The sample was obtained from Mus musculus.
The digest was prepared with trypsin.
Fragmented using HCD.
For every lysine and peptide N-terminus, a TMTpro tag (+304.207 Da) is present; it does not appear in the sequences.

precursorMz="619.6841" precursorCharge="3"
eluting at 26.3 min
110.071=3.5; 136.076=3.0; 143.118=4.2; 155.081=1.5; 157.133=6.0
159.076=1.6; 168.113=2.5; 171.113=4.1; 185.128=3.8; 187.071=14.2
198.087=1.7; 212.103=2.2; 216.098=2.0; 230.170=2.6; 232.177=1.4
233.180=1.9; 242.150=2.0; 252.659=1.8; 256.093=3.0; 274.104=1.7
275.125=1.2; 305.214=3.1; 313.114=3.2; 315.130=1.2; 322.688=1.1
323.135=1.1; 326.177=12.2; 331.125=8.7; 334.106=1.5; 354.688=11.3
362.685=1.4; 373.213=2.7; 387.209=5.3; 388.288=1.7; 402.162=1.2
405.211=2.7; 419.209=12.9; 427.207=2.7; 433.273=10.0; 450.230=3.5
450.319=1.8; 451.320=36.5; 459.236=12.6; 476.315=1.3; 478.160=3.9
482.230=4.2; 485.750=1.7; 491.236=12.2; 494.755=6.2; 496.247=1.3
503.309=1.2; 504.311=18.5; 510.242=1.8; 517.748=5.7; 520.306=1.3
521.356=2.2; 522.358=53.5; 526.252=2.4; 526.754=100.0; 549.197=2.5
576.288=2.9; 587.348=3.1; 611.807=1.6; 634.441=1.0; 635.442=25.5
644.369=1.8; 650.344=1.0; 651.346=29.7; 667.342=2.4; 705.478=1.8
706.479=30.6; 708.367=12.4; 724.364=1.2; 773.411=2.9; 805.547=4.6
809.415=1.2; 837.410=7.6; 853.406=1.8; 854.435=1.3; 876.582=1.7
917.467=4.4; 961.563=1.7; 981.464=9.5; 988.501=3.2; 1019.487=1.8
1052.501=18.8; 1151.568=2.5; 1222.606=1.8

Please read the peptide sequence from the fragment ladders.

The precursor appears at m/z 619.6841 with charge 3+; its neutral mass is 1856.030 Da.

From a start of water plus a proton (19.018), the y ions read from the C-terminal end:
y1 451.320: +432.302 = K(+304.21)
y2 522.358: +71.038 = A
y3 635.442: +113.084 = L/I
y4 706.479: +71.037 = A
y5 805.547: +99.068 = V
y6 876.582: +71.035 = A
How far from the last y ion to MH+? 980.46 = a gap, not read here

Series: b; read from: N-terminus; start: a proton (1.007):
b1 433.273: +432.266 = Q with the terminal +304.21
b2 504.311: +71.038 = A
b3 667.342: +163.031 = M(+31.99)
b4 724.364: +57.022 = G
b5 853.406: +129.042 = E
b6 981.464: +128.058 = Q
b7 1052.501: +71.037 = A
b8 1151.568: +99.067 = V
b9 1222.606: +71.038 = A
Remainder from the last b ion to MH+ minus water: 616.42 = a gap, not read here

The matched peptide is QAM(+31.99)GEQAVALAK, calculated mass 1856.032 Da. The masses do not tell L from I, so that choice is not read from the ladders.

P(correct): 90%
What each peak is: y(1)+ at 451.320 | y(2)+ at 522.358 | y(3)+ at 635.442 | y(4)+ at 706.479 | y(5)+ at 805.547 | y(6)+ at 876.582 | b(1)+ at 433.273 | b(2)+ at 504.311 | b(3)+ at 667.342 | b(4)+ at 724.364 | b(5)+ at 853.406 | b(6)+ at 981.464 | b(7)+ at 1052.501 | b(8)+ at 1151.568 | b(9)+ at 1222.606 | y(9)-NH3++ at 587.348 | a(2)+ at 476.315 | internal AVA at 242.150 | internal GEQ at 315.130 | internal M(+31.99)GEQ at 478.160 | intact tag at 305.214